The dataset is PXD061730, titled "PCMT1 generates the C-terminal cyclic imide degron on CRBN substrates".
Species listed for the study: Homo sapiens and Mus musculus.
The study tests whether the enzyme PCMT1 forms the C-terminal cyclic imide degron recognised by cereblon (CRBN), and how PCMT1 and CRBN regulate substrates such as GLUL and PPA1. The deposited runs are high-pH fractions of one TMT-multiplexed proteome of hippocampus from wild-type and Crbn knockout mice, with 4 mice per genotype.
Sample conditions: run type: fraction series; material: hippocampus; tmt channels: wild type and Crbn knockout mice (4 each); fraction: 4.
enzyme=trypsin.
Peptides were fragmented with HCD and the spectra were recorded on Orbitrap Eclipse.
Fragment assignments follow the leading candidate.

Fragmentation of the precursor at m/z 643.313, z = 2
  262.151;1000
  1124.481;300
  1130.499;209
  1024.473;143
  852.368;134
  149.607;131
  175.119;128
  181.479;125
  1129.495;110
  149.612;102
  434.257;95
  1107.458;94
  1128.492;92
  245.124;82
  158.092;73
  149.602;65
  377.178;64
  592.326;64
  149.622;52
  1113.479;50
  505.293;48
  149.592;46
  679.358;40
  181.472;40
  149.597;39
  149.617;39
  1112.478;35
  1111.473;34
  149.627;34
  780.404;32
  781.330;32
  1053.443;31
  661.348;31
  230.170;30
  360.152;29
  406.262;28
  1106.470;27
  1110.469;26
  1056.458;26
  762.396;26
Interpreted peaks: 175.119: y1+ +R; 262.151: y2+ +S; 377.178: y3+ +D; 781.330: y7+; 852.368: y8+ +A; 434.257: b1+ +[TMTpro]-E; 505.293: b2+ +A; 592.326: b3+ +S; 679.358: b4+ +S; 780.404: b5+ +T; 1024.473: b7+ +ED; 158.092: y1-NH3+; 245.124: y2-NH3+; 360.152: y3-NH3+; 661.348: b4-H2O+; 762.396: b5-H2O+; 406.262: a1+
Match: [TMTpro]-EASSTEDSR, 99%
Theoretical neutral mass: 1284.6118 Da | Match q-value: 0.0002 | Organism: Mus musculus | Residues the ladder does not order: none